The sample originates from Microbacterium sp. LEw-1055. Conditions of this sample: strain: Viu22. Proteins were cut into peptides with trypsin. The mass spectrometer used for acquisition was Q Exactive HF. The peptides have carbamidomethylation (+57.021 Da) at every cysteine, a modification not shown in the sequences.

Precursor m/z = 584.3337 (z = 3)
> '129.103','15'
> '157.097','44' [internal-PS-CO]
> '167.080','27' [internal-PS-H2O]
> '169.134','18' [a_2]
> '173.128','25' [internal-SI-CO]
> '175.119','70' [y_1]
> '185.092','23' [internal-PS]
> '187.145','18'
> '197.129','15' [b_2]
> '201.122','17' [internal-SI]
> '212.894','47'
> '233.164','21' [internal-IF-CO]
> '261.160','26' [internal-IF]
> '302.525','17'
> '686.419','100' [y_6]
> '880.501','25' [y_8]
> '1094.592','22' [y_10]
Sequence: VPSIFLVDGHPLTSLR
Probability: 90%
Calculated monoisotopic mass: 1749.9778 Da
Bond coverage: 5 of 15
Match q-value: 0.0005
Order taken from the database: V1-P2, S3-L6, V7-D8, G9-H10, P11-L15